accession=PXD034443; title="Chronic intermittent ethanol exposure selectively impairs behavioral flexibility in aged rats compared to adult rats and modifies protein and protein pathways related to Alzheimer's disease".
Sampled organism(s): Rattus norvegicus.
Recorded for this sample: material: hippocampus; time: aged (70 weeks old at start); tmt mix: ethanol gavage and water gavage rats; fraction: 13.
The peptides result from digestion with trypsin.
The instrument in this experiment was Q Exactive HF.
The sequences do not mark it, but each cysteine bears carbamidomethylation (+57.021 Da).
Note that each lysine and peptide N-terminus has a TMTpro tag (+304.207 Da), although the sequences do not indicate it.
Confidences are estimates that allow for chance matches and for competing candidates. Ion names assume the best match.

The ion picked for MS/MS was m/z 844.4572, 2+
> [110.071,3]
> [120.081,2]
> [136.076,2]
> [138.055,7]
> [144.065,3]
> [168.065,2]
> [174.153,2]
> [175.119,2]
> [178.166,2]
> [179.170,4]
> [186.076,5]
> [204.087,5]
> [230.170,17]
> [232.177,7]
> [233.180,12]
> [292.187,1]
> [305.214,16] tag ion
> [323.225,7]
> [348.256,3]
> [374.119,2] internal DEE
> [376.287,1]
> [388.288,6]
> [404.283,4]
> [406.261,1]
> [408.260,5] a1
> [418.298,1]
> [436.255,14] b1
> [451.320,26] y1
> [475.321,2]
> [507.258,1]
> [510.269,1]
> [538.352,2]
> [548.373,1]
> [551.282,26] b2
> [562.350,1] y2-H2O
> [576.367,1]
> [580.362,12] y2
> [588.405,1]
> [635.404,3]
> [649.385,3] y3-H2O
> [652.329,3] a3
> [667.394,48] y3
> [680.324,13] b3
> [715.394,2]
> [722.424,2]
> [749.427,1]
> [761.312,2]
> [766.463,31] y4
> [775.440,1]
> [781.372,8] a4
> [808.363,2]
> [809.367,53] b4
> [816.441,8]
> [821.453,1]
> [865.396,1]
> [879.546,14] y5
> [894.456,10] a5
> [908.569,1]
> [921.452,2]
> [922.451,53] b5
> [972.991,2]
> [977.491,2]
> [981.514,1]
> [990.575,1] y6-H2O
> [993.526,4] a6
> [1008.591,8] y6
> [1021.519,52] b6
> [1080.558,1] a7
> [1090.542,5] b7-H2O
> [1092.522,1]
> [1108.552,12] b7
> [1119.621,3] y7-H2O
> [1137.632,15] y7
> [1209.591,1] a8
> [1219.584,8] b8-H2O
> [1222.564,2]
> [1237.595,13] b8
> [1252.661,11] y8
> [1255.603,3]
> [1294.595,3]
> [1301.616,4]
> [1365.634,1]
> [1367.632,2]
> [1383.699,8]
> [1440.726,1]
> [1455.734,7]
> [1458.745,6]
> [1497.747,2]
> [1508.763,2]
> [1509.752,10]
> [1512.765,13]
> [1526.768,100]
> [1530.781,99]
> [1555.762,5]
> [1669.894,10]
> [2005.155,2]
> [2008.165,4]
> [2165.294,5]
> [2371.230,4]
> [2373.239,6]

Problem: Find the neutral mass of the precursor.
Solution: 1686.900 Da, from (m/z − 1.00728) × 2.

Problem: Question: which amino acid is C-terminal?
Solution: The residue is lysine (K).

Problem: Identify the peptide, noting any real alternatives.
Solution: MDEEIVSEK
Reliability: 0.99

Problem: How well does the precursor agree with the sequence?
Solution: By calculation the m/z is 844.4570, which means an error of +0.2 ppm.

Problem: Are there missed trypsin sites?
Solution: Zero missed sites.

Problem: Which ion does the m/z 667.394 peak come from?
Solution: The m/z 667.394 peak is y3, meaning the last 3 residues (SEK), charge 1+.